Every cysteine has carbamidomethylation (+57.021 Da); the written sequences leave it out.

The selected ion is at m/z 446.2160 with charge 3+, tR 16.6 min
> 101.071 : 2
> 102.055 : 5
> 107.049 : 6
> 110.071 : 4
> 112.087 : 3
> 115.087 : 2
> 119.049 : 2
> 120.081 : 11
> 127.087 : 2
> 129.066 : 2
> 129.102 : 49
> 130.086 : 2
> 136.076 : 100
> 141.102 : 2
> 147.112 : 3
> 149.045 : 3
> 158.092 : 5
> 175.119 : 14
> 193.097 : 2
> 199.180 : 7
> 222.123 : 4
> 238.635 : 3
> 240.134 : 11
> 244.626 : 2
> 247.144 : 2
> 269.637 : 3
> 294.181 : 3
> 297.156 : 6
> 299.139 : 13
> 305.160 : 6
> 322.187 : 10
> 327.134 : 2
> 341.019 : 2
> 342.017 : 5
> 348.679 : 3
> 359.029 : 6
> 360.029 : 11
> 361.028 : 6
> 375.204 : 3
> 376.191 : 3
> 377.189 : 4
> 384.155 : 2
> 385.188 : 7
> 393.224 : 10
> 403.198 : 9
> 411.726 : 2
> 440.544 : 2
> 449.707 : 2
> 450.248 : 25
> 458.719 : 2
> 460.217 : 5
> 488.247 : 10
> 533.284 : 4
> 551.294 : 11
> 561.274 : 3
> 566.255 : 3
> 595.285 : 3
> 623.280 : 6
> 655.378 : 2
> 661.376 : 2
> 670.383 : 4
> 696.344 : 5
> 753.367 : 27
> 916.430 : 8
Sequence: EKYYGYT(-18.01)GAFR (60%)
Observed mass: 1335.626 Da
Annotated peaks:
| m/z | ion |
|---|---|
| 175.119 | y1+ |
| 322.187 | y2+ |
| 393.224 | y3+ |
| 450.248 | y4+ |
| 533.284 | y5+ |
| 696.344 | y6+ |
| 348.679 | y6++ |
| 753.367 | y7+ |
| 377.189 | y7++ |
| 916.430 | y8+ |
| 458.719 | y8++ |
| 158.092 | y1-NH3+ |
| 305.160 | y2-NH3+ |
| 240.134 | b2-H2O+ |
| 403.198 | b3-H2O+ |
| 566.255 | b4-H2O+ |
| 623.280 | b5-H2O+ |
| 102.055 | a1+ |
| 440.544 | parent-NH3+++ |
| 101.071 | int. GA-CO |
| 129.066 | int. GA |
| 299.139 | int. YY-CO |
| 327.134 | int. YY |
| 384.155 | int. YYG |
| 112.087 | imm. R-NH3 |
| 120.081 | imm. F |
| 136.076 | imm. Y |

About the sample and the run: Digested with trypsin. For these measurements the instrument was Orbitrap Exploris 480.